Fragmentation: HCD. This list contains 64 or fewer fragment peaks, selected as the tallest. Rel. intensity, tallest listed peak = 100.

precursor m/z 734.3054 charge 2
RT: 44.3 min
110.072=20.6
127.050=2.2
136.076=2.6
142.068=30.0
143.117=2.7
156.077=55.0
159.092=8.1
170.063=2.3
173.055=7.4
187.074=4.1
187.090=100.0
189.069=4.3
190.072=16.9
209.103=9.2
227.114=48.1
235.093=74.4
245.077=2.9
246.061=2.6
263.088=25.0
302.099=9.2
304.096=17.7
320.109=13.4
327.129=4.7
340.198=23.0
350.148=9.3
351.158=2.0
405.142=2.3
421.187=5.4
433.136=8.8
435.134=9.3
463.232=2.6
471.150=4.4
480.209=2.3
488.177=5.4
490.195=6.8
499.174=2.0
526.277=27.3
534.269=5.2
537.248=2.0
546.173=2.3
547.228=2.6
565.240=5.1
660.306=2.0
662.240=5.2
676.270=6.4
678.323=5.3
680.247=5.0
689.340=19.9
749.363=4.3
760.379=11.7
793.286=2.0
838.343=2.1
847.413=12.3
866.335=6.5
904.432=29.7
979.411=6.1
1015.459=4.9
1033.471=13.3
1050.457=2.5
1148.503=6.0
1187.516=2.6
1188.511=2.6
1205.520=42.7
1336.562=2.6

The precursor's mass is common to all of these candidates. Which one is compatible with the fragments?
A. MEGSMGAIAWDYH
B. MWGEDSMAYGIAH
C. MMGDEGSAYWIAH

Select C (MMGDEGSAYWIAH).

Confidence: high, 99%
Fragment annotation:
mz,ion
110.07,imm. H
136.08,imm. Y
156.08,y1
159.09,imm. W
173.06,internal GD
189.07,internal MG
209.10,y2-H2O
227.11,y2
235.09,a2
245.08,b2-H2O
263.09,b2
302.10,b3-H2O
304.10,internal MGD
320.11,b3
340.20,y3
350.15,internal YW
421.19,internal AYW
433.14,internal MGDE
435.13,b4
463.23,internal YWI
526.28,y4
534.27,internal AYWI
546.17,b5-H2O
689.34,y5
760.38,y6
847.41,y7
904.43,y8
1015.46,y9-H2O
1033.47,y9
1148.50,y10
1187.52,y11-H2O
1188.51,y11-H2O 13C
1205.52,y11
1336.56,y12